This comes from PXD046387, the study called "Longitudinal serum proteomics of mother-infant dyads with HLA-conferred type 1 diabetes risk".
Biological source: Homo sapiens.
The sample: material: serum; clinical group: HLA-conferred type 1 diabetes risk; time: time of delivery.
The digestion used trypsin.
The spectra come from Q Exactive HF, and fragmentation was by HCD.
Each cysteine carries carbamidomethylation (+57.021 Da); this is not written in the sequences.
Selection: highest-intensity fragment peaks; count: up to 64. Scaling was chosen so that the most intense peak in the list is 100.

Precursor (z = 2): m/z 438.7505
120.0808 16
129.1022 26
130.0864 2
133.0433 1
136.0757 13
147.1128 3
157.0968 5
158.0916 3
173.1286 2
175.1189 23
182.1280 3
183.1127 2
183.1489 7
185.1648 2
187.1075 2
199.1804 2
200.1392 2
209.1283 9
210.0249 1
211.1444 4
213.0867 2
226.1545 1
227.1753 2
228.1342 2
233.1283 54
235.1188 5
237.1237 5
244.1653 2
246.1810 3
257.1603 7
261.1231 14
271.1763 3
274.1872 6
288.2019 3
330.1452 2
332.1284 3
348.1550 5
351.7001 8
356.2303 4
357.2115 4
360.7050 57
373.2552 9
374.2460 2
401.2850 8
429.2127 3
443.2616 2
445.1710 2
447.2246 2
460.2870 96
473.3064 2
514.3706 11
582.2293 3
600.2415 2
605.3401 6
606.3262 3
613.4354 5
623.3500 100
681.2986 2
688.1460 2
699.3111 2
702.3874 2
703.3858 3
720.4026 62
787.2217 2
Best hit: [Carbamyl]-LPYSVVR, uncertain; [Carbamyl]-IPYSVVR, uncertain
Explained peaks, assuming the first:
175.1189 → y1 +R
274.1872 → y2 +V
373.2552 → y3 +V
460.2870 → y4 +S
623.3500 → y5 +Y
720.4026 → y6 +P
360.7050 → y6(2+)
157.0968 → b1 +[Carbamyl]-L
702.3874 → b6
158.0916 → y1-NH3
257.1603 → y2-NH3
356.2303 → y3-NH3
443.2616 → y4-NH3
605.3401 → y5-H2O
606.3262 → y5-NH3
351.7001 → y6-H2O(2+)
129.1022 → a1
226.1545 → a2
187.1075 → SV internal
233.1283 → PY-CO internal
261.1231 → PY internal
330.1452 → PYS-H2O internal
348.1550 → PYS internal
447.2246 → PYSV internal
136.0757 → imm. Y